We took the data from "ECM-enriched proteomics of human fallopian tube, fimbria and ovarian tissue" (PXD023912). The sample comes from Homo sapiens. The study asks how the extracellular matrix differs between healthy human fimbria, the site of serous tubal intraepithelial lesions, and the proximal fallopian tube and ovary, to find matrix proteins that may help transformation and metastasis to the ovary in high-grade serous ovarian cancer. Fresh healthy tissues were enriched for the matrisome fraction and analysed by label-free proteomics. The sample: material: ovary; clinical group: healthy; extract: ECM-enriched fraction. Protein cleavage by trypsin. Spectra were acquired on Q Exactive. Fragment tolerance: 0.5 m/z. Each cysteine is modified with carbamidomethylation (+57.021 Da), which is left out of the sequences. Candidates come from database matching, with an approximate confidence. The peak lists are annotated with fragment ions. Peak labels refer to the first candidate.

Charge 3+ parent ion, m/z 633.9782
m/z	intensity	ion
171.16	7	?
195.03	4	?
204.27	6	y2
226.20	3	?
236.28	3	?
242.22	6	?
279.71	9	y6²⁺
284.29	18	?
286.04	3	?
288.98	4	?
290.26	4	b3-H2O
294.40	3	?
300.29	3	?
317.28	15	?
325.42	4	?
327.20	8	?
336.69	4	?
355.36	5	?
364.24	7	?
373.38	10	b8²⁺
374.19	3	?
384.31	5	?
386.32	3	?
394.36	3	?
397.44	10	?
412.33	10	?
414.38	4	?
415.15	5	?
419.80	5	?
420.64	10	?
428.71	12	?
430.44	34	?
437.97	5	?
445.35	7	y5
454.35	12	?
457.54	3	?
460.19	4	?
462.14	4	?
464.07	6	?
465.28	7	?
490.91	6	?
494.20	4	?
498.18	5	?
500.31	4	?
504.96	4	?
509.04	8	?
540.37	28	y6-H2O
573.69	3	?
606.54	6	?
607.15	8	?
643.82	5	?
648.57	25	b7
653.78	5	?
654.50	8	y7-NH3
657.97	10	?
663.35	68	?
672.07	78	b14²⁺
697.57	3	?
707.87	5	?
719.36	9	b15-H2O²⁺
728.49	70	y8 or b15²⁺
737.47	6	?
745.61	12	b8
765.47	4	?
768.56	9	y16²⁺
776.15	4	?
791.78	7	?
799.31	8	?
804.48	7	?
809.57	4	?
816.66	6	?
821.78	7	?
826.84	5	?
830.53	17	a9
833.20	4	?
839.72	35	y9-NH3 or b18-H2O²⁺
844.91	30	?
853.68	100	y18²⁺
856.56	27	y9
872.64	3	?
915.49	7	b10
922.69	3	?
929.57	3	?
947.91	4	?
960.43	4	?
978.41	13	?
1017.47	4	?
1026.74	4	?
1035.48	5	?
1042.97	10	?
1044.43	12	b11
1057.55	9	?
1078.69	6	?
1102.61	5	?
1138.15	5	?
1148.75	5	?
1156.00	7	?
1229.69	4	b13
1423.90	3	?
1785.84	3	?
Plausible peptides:
- GHP[+15.9949]GP[+15.9949]P[+15.9949]GPP[+15.9949]GEQGLP[+15.9949]GLAGK (0.40)
- GHP[+15.9949]GPP[+15.9949]GP[+15.9949]P[+15.9949]GEQGLP[+15.9949]GLAGK (0.30)
Precursor neutral mass: 1898.913 Da